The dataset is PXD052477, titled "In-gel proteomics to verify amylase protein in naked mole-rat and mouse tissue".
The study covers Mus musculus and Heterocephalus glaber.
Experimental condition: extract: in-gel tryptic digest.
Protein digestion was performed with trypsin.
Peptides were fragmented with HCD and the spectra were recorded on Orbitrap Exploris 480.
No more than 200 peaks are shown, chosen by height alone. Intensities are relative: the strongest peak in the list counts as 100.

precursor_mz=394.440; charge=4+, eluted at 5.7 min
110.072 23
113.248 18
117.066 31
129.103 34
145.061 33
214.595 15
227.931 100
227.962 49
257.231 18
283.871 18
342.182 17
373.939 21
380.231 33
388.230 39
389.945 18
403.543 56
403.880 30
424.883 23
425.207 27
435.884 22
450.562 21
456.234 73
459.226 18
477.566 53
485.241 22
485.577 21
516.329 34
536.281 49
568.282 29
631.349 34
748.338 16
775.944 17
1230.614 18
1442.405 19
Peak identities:
mz,ion
477.566,y12+++
536.281,y9-CH4SO++
388.230,y3
516.329,y4
631.349,y5
145.061,b2
380.231,y6++
117.066,a2
568.282,y9++
110.072,imm. H
424.883,y10+++
389.945,prec-H2O++++
Peptide: GSGTHM(+15.99)NDKDKNVR (confidence 99%)
Calculated mass: 1573.7267 Da
Matched intensity: 38%
Species: Mus musculus
Observed mass: 1573.731 Da
Order not shown by the fragments: G1-S2, G3-T4, M6-D8, N12-R14